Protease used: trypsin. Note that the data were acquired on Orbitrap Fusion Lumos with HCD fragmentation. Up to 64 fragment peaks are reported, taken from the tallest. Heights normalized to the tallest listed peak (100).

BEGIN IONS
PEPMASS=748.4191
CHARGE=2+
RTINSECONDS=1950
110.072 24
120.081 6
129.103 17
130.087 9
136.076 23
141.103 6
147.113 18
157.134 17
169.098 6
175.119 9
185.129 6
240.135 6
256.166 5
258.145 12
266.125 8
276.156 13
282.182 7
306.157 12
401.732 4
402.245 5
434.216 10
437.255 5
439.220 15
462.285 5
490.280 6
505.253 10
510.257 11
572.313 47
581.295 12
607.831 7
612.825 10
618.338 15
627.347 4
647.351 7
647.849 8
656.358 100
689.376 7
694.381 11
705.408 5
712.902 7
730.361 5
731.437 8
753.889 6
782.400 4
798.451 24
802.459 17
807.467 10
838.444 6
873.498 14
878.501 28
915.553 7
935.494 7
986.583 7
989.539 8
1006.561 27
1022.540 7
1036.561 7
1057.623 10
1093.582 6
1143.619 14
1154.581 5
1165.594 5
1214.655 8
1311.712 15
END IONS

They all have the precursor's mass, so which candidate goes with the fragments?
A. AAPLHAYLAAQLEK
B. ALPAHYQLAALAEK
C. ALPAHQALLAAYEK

Option C. The counts of b and y ions that match are 8 for A, 14 for B and 26 for C.

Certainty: high, 99%
Labelled peaks:
656.358 → y12 2+
572.313 → y10 2+
878.501 → y8
1006.561 → y9
110.072 → Imm-H
136.076 → Imm-Y
147.113 → y1
129.103 → y1-H2O
802.459 → b8
157.134 → a2
618.338 → b6
439.220 → y3
1311.712 → y12
1143.619 → y10
276.156 → y2
581.295 → y5
306.157 → int. PAH
258.145 → y2-H2O
510.257 → y4
694.381 → y6
1057.623 → b11
807.467 → y7
434.216 → int. PAHQ
505.253 → int. PAHQA
130.087 → y1-NH3
989.539 → y9-NH3
647.849 → y12-NH3 2+
1214.655 → y11
266.125 → int. HQ
986.583 → b10
712.902 → y13 2+
607.831 → y11 2+
915.553 → b9
647.351 → y12-H2O 2+
689.376 → b7
282.182 → b3
169.098 → int. PA
490.280 → b5
141.103 → int. PA-CO
185.129 → b2
256.166 → int. LAA
462.285 → a5
401.732 → b8 2+